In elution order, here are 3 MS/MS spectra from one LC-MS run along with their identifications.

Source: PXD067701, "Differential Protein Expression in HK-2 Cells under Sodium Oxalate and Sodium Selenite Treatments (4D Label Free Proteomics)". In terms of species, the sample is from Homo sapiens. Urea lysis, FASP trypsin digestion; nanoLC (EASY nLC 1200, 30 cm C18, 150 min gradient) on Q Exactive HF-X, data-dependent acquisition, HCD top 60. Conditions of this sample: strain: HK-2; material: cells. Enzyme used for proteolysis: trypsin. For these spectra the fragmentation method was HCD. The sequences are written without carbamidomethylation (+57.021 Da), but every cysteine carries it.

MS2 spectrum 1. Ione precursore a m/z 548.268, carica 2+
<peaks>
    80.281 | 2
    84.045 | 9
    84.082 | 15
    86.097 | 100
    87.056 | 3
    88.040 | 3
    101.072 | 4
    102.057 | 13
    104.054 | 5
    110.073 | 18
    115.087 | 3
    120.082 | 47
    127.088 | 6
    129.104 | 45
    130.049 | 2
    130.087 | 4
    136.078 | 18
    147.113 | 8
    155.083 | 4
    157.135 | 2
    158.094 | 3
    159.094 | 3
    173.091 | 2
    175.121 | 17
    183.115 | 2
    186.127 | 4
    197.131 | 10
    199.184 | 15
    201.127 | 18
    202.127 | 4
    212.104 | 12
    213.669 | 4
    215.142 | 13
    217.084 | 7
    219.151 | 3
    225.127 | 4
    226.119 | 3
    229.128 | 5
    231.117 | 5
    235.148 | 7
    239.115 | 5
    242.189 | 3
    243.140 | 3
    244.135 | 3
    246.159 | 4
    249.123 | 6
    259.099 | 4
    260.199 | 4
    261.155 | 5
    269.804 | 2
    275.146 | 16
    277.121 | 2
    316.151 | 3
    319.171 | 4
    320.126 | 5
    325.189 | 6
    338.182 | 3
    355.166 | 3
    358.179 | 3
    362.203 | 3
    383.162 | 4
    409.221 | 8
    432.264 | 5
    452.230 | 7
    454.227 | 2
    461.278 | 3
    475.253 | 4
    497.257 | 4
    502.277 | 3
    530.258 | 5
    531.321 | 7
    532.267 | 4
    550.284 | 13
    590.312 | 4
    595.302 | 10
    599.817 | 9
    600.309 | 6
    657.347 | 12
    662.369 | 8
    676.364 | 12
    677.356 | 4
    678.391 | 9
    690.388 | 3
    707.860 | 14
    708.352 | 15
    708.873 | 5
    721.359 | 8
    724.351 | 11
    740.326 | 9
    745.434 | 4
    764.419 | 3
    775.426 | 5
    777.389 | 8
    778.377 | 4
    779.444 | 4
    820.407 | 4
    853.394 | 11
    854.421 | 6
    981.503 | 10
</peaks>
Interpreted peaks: 86.097 (imm. L/I), 136.078 (imm. Y), 175.121 (y1), 215.142 (a2), 102.057 (a1), 724.351 (y5), 853.394 (y6), 595.302 (y4), 84.045 (imm. E-H2O), 409.221 (y3), 246.159 (y2), 225.127 (b2-H2O), 159.094 (imm. W), 158.094 (y1-NH3)
Candidate: ELEEWYAR (confidence 90%)

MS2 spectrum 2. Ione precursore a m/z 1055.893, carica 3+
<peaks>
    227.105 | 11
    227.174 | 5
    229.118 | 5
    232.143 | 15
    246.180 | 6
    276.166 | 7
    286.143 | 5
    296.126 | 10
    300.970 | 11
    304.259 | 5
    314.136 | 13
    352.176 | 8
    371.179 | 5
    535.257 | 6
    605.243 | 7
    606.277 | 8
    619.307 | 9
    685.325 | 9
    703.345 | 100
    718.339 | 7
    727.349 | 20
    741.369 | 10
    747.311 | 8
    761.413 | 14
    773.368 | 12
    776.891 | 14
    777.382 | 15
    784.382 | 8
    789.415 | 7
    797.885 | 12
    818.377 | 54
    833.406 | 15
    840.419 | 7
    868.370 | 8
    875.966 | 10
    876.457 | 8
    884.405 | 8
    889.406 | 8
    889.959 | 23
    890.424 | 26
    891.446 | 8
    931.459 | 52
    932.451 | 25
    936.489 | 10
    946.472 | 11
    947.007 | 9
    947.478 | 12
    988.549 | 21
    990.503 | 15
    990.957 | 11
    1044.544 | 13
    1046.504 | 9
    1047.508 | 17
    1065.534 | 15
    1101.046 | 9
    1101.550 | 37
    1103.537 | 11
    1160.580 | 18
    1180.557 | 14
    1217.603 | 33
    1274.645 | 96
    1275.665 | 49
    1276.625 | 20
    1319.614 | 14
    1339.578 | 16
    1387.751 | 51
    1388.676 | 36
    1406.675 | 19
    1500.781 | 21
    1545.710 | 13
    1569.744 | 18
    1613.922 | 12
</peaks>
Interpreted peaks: 1274.645 (y13), 1387.751 (y14), 1217.603 (y12), 889.959 (b17++), 988.549 (y9), 1500.781 (y15), 727.349 (b14++), 1160.580 (y11), 833.406 (b16++), 761.413 (y6), 1613.922 (y16), 889.406 (b9), 718.339 (b14-H2O++), 246.180 (y2)
Candidate: AIMGSGKEDYTGKDVLILGGGDGGILCEIVK (confidence 90%)

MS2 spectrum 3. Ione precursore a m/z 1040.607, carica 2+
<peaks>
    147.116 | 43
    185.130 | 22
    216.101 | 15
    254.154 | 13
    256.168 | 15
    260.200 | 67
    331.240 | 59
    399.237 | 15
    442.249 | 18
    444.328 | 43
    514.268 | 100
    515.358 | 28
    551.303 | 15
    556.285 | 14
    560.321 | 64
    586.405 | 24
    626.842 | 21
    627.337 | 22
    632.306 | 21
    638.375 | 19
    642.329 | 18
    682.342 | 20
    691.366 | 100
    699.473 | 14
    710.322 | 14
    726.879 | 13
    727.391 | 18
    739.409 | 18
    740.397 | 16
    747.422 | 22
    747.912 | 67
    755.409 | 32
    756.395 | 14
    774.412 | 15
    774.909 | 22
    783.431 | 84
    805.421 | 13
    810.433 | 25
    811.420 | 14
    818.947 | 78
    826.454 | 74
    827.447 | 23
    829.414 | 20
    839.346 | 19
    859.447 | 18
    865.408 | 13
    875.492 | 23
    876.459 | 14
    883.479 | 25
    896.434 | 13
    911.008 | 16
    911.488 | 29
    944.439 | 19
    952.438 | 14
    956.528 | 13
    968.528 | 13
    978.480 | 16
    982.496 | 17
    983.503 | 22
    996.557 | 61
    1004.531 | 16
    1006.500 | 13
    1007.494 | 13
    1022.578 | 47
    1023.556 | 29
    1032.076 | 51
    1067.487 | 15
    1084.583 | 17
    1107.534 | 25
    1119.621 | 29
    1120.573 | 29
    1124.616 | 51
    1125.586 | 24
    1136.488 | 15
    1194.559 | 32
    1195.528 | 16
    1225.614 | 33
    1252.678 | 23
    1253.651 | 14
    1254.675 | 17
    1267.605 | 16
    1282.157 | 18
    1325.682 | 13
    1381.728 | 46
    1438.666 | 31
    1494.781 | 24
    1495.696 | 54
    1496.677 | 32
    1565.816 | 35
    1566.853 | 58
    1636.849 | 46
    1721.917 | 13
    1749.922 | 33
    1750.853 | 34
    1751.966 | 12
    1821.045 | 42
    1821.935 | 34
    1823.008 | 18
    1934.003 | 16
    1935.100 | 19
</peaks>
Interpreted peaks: 691.366 (b12++), 514.268 (b4), 783.431 (b14++), 818.947 (b15++), 826.454 (b7), 747.912 (b13++), 260.200 (y2), 996.557 (b9), 331.240 (y3), 1032.076 (precursor-NH3++), 1124.616 (b10), 1636.849 (b15), 1381.728 (b12), 444.328 (y4), 147.116 (y1), 1565.816 (b14), 755.409 (b6), 515.358 (y5), 883.479 (b8), 810.433 (b15-NH3++), 1494.781 (b13), 586.405 (y6), 875.492 (b16++), 1252.678 (b11), 185.130 (int(LA)), 774.909 (b14-NH3++), 626.842 (b11++), 682.342 (b12-H2O++), 739.409 (b13-NH3++), 642.329 (b5), 911.008 (b17++), 774.412 (b14-H2O++), 256.168 (int(LAA)), 399.237 (b3), 699.473 (y7)
Candidate: RLEDQLAGLQQELAALALK (confidence 99%)